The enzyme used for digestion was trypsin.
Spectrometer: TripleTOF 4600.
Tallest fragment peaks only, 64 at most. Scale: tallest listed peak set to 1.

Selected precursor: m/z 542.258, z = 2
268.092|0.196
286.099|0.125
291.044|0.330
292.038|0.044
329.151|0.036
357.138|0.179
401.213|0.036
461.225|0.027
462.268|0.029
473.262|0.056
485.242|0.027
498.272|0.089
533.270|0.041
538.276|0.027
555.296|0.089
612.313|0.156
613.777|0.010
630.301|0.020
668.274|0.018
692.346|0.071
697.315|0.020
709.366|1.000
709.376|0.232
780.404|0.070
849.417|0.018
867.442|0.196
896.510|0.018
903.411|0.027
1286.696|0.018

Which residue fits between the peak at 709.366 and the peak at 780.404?
The spacing comes out at 71.038. That corresponds to alanine (A), residue mass 71.037.

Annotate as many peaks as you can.
m/z 401.213: y(3) +PER
m/z 498.272: y(4) +P
m/z 555.296: y(5) +G
m/z 612.313: y(6) +G
m/z 709.366: y(7) +P
m/z 780.404: y(8) +A
m/z 867.442: y(9) +S
m/z 538.276: y(5)-NH3
m/z 692.346: y(7)-NH3
m/z 849.417: y(9)-H2O
m/z 286.099: b(3)-H2O
m/z 357.138: b(4)-H2O

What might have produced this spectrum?
DTSAPGGPPER
Est. probability: 0.99

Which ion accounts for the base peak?
At m/z 709.366 the ion is y(7), which denotes the last 7 residues (PGGPPER), charge 1+.

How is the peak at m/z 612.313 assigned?
The ion y(6) accounts for m/z 612.313: the last 6 residues (GGPPER), charge 1+.

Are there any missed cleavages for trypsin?
Count: 0.

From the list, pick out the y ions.
y3, y4, y5, y6, y7, y8 and y9.